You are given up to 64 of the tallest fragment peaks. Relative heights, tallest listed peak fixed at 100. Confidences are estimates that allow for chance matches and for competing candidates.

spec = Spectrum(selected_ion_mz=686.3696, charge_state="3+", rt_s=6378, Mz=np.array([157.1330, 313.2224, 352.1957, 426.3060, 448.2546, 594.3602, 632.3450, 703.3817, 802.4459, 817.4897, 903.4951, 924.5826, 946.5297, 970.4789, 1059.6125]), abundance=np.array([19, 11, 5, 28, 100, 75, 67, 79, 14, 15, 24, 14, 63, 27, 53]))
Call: KLAEENGIDLATVAGTGKGGR - 0.90
Formula: C86H149N27O31
Precursor mass error: -2.1 ppm
Intensity explained: 38%
Cleavages seen: 6 of 20
Source protein: Dihydrolipoyllysine-residue succinyltransferase component of 2-oxoglutarate dehydrogenase complex (sucB, Q88FB0)
Organism: Pseudomonas putida
Order not shown by the fragments: K1-A3, E4-D9, L10-A11, G15-R21
Assigned peaks: 703.3817 = y8 | 632.3450 = y7 | 970.4789 = b9 | 903.4951 = y10 | 802.4459 = y9 | 313.2224 = b3 | 352.1957 = y8++
Looks chimeric with: AIKIEAAKVPGFK/2 at m/z 686.42, with 426.3060 = b4 | 448.2546 = y4 | 817.4897 = y8 | 924.5826 = b9 | 946.5297 = y9 | 1059.6125 = y10

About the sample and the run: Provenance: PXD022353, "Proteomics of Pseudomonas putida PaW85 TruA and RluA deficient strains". The analysed material came from Pseudomonas putida KT2440. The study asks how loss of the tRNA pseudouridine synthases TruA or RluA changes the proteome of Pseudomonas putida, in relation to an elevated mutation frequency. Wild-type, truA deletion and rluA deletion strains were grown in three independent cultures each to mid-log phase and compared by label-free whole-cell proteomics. Sample conditions: strain: PaW85 (KT2440 isogenic); material: whole cells; genotype: rluA deletion; medium: M9 glucose + casamino acids; time: mid-log phase. The peptides come from proteins digested with trypsin. The instrument in this experiment was LTQ Orbitrap XL.